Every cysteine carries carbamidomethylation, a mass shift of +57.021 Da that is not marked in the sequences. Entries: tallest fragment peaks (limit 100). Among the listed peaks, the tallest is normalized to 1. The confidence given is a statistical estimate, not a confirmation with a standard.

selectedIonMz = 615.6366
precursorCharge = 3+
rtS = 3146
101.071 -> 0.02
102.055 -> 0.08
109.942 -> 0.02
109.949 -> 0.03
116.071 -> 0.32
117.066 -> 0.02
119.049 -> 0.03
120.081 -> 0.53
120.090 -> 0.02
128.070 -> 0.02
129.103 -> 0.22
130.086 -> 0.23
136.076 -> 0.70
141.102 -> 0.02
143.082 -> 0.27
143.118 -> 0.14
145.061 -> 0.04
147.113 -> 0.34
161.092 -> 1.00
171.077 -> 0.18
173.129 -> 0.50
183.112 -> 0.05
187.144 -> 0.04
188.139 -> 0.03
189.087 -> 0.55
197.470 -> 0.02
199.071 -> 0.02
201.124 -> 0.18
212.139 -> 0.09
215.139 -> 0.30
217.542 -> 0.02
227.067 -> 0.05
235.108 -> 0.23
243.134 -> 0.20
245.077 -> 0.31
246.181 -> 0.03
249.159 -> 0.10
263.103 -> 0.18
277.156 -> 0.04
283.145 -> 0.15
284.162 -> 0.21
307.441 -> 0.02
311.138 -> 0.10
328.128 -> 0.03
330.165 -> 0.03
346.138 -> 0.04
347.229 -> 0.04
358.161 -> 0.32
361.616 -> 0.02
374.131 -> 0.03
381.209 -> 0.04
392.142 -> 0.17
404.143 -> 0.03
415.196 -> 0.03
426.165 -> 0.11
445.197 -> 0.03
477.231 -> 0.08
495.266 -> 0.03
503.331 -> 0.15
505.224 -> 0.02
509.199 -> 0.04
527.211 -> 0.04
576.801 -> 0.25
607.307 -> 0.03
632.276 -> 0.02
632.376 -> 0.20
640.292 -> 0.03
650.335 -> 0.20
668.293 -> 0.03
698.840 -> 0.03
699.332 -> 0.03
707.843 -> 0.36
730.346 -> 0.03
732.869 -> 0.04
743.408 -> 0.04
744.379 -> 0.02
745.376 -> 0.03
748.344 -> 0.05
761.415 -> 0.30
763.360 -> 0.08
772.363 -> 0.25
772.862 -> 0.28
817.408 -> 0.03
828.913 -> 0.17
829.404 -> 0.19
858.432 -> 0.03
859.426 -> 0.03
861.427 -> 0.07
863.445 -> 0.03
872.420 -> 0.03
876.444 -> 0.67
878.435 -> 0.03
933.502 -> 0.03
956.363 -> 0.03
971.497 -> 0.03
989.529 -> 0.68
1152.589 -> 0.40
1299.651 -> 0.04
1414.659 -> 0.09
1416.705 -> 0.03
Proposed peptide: TSLEDFYLDEERTVK (99%)
Modifications: none
Chemical formula: C81H125N19O30
Precursor error: +2.2 ppm
Explained intensity: 84%
Backbone bonds with an ion: 14 of 14
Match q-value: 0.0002
Protein match: Pigment epithelium-derived factor (SERPINF1, Q95121)
Position in protein: 224-238
Measured neutral mass: 1843.888 Da
Order not shown by the fragments: none
Fragment matches:
102.06,immonium E
120.08,immonium F
129.10,y(1)-H2O
130.09,y(1)-NH3
136.08,immonium Y
147.11,y(1)
161.09,a(2)
171.08,b(2)-H2O
173.13,SL-CO internal
183.11,SL-H2O internal
189.09,b(2)
201.12,SL internal
215.14,LE-CO internal
227.07,ED-H2O internal
235.11,DF-CO internal
243.13,LE internal
245.08,ED internal
246.18,y(2)
249.16,YL-CO internal
263.10,DF internal
277.16,YL internal
283.15,FY-CO internal
284.16,b(3)-H2O
311.14,FY internal
330.17,SLE internal
347.23,y(3)
358.16,LED internal
374.13,EDF-H2O internal
381.21,y(6)++
392.14,EDF internal
415.20,EER internal
426.17,DFY internal
495.27,y(8)++
503.33,y(4)
576.80,y(9)++
632.38,y(5)
650.34,y(10)++
698.84,y(11)-H2O++
699.33,y(11)-NH3++
707.84,y(11)++
743.41,y(6)-H2O
744.38,y(6)-NH3
761.42,y(6)
763.36,y(12)-H2O++
772.36,y(12)++
772.86,y(12)++ iso1
828.91,y(13)++
858.43,y(7)-H2O
859.43,y(7)-NH3
872.42,y(14)++
876.44,y(7)
971.50,y(8)-H2O
989.53,y(8)
1152.59,y(9)
1299.65,y(10)
1414.66,y(11)

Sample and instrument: Organisms in this study: Homo sapiens and Mus musculus. Sample conditions: strain: AsPC-1 (pancreatic cancer cell line); material: exosomes from cell culture supernatant; extract: sequential ultracentrifugation, tryptic digest. Enzyme: trypsin. The peptide ions were fragmented by HCD.